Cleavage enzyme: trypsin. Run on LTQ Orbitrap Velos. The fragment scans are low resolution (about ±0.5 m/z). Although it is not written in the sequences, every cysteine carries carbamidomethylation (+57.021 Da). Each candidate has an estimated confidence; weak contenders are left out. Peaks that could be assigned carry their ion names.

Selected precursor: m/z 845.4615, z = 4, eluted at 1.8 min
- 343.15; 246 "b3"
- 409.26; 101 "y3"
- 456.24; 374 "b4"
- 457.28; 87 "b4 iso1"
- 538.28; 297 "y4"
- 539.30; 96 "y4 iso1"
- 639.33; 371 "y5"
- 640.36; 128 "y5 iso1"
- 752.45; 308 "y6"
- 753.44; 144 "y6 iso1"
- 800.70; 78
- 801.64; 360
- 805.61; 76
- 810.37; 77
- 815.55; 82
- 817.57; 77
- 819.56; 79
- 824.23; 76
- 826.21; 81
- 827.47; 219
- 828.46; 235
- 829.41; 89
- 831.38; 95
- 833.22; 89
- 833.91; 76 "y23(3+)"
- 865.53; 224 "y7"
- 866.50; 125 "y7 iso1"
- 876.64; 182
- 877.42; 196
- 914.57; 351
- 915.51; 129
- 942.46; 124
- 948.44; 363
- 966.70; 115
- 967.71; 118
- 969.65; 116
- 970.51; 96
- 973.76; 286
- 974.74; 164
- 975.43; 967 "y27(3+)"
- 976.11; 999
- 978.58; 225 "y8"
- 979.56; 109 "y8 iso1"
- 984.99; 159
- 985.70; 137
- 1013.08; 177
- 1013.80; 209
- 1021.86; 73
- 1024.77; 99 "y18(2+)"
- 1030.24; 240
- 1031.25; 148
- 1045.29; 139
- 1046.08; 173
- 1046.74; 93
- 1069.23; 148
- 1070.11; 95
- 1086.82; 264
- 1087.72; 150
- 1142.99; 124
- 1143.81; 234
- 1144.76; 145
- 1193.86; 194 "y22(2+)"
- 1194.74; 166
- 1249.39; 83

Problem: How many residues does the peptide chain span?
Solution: Number of residues: 31.

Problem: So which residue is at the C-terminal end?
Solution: Arginine, i.e. R.

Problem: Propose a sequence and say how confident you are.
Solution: DQVIPVIDLPAVAGCKPETGLNILLITEYAR
ID confidence: confident, 99%

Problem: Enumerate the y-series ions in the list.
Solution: y3, y4, y5, y6, y7, y8, y18, y22, y23 and y27.

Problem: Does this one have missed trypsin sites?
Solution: The peptide contains none.